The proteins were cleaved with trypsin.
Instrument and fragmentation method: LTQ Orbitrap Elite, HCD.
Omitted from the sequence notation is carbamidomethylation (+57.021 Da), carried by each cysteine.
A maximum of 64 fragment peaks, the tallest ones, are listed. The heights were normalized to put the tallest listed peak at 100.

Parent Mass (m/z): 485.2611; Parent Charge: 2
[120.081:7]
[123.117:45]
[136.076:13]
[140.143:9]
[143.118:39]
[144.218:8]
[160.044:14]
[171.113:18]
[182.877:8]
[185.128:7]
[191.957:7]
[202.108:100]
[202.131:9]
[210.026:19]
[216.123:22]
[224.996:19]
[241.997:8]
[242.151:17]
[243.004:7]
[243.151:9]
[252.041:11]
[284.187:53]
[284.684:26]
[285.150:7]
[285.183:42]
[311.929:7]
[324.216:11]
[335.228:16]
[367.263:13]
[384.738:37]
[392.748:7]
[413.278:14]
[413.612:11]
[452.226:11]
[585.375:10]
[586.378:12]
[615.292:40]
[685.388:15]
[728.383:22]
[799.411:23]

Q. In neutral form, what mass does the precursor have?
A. Result 968.508 Da; calc: (m/z − 1.00728) × 2.

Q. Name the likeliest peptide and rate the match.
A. GIALYYGGR (98%)

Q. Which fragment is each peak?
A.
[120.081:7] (?)
[123.117:45] (?)
[136.076:13] (immonium Y)
[140.143:9] (?)
[143.118:39] (a2)
[144.218:8] (?)
[160.044:14] (?)
[171.113:18] (b2)
[182.877:8] (?)
[185.128:7] (?)
[191.957:7] (?)
[202.108:100] (?)
[202.131:9] (?)
[210.026:19] (?)
[216.123:22] (?)
[224.996:19] (?)
[241.997:8] (?)
[242.151:17] (b3)
[243.004:7] (?)
[243.151:9] (?)
[252.041:11] (?)
[284.187:53] (?)
[284.684:26] (?)
[285.150:7] (?)
[285.183:42] (?)
[311.929:7] (?)
[324.216:11] (?)
[335.228:16] (?)
[367.263:13] (?)
[384.738:37] (?)
[392.748:7] (?)
[413.278:14] (?)
[413.612:11] (?)
[452.226:11] (y4)
[585.375:10] (?)
[586.378:12] (?)
[615.292:40] (y5)
[685.388:15] (?)
[728.383:22] (y6)
[799.411:23] (y7)

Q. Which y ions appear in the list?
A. y4, y5, y6 and y7.